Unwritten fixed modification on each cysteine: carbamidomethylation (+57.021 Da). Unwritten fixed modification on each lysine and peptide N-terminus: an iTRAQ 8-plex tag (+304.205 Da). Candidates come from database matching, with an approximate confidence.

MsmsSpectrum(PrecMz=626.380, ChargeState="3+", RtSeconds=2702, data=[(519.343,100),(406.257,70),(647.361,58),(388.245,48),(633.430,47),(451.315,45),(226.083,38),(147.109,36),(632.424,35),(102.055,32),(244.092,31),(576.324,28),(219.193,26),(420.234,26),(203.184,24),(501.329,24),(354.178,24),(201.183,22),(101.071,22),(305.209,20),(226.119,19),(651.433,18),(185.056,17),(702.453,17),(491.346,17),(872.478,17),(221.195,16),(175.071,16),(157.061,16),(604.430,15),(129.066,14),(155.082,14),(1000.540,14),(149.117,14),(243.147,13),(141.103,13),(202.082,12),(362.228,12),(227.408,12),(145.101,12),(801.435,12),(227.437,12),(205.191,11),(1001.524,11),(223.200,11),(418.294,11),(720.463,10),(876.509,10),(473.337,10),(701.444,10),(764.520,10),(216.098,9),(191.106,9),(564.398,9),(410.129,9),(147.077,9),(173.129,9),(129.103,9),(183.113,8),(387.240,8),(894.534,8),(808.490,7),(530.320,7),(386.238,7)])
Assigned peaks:
- y1 +K, 451.315
- y2 +I, 564.398
- y3 +S, 651.433
- y4 +L, 764.520
- b1 +N[Deamidated], 420.234
- b3 +GV, 576.324
- b4 +A, 647.361
- b6 +PG, 801.435
- b7 +A, 872.478
- b8 +Q, 1000.540
- y3-H2O, 633.430
- imm. Q, 101.071
- whole tag, 305.209
ID: N[Deamidated]GVAPGAQILSIK
How sure: high, 99%
Competing matches: none in contention
Mods: deamidation on N1; Formula: C70[13C]14H145N21[15N]2O24; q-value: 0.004; Protein match: Tripeptidyl-peptidase 2 (TPP2, A0A452ECQ2); Protein positions: 283-295

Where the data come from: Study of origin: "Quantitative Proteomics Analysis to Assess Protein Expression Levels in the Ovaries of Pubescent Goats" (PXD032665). Sample organism: Capra hircus. Sample details: strain: Anhui white goat; material: ovary; itraq mix: prepubertal and pubertal ovaries. Enzyme: trypsin. MS instrument: Q Exactive HF.